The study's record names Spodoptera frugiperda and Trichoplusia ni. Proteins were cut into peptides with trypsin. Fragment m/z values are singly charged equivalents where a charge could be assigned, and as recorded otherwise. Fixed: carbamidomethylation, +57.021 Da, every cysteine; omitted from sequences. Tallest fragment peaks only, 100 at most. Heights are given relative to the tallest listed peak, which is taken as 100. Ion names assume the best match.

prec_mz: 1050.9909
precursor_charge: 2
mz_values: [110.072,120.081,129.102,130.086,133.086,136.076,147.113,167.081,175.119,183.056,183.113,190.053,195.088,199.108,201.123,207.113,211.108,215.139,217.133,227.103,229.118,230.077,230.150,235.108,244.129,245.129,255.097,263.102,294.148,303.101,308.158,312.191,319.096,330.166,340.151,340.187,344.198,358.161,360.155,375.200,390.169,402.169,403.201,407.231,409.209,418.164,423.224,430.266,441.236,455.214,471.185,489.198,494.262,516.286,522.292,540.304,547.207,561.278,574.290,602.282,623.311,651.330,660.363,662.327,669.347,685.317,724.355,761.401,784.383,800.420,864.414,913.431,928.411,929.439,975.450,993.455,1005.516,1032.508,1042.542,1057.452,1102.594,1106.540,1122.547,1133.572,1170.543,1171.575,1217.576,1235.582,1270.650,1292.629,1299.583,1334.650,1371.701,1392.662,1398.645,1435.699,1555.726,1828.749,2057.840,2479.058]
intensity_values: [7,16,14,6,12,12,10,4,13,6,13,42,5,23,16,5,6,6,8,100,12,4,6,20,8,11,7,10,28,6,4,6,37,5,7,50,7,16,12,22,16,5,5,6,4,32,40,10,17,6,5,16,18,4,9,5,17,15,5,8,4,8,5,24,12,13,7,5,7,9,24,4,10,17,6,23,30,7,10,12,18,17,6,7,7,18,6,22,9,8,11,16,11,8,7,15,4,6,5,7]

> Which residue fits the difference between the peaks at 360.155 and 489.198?
A residue mass of 129.043, that of glutamate (E), matches the observed gap of 129.043.

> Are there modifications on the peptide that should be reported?
Yes, it carries oxidation on M12 and oxidation on M17.

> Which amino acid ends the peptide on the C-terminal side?
Lysine, i.e. K.

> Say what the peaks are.
m/z 120.081: immonium F
m/z 129.102: y1-H2O
m/z 130.086: y1-NH3
m/z 147.113: y1
m/z 230.150: y2-CH4SO
m/z 235.108: a2
m/z 263.102: b2
m/z 294.148: y2
m/z 330.166: int(TVE)
m/z 340.187: int(PEL)
m/z 360.155: b3
m/z 407.231: y3
m/z 430.266: y4-CH4SO
m/z 441.236: int(PELT)
m/z 471.185: b4-H2O
m/z 489.198: b4
m/z 494.262: y4
m/z 540.304: int(PELTV)
m/z 574.290: a5
m/z 602.282: b5
m/z 623.311: y5
m/z 660.363: y6-CH4SO
m/z 669.347: int(PELTVE)
m/z 685.317: b6-H2O
m/z 724.355: y6
m/z 784.383: b7-H2O
m/z 864.414: y8-CH4SO
m/z 913.431: b8-H2O
m/z 928.411: y8
m/z 993.455: y9-CH4SO
m/z 1057.452: y9
m/z 1106.540: y10-CH4SO
m/z 1170.543: y10
m/z 1235.582: y11-CH4SO
m/z 1299.583: y11
m/z 1334.650: y12-CH4SO
m/z 1398.645: y12
m/z 1435.699: y13-CH4SO

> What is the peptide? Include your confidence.
DFPELTVEIEGM[Oxidation]TESIM[Oxidation]K [99%]

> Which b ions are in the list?
b2, b3, b4 and b5.

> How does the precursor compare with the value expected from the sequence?
Referenced to the computed m/z of 1050.9894, the error is +1.4 ppm.